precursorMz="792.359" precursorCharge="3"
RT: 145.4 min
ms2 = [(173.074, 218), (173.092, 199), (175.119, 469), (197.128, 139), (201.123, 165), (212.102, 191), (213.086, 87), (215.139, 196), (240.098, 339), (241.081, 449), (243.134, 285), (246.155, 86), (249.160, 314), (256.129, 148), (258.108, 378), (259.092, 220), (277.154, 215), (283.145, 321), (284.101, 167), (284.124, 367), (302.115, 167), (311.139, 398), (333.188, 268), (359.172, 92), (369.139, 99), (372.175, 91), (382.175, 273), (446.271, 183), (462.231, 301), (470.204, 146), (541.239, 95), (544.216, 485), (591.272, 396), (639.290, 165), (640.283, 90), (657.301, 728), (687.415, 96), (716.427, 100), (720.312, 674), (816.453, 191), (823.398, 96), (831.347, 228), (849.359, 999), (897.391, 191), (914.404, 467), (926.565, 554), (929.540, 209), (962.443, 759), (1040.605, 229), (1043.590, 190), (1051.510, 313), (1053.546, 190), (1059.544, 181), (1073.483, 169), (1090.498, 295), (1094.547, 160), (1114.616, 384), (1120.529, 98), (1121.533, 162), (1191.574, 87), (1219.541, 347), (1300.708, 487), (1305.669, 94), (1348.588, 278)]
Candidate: [Delta:H(2)C(2)]-M[Oxidation]QQNIQELEEQLEEEESAR
ID confidence: 80%
Fragment assignments: y7 849.359, y8 962.443, b5 657.301, y6 720.312, b4 544.216, y1 175.119, b7 914.404, int(EE-H2O) 241.081, y5 591.272, int(QE) 258.108, y10 1219.541, int(QE-H2O) 240.098, y4 462.231, y9 1090.498, int(EL) 243.134, y11 1348.588, y3 333.188, y7-H2O 831.347, int(EE) 259.092, int(EL-CO) 215.139, y9-NH3 1073.483, b2 302.115, b5-H2O 639.290, int(ELE) 372.175, y2 246.155

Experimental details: The sample was sourced from Mus musculus. The sample: material: whole brain lysate immunoprecipitate; treatment: control IgG IP; extract: gel plug in-gel tryptic digest. Enzyme used for proteolysis: trypsin. Mass spectrometer used: Q Exactive Plus.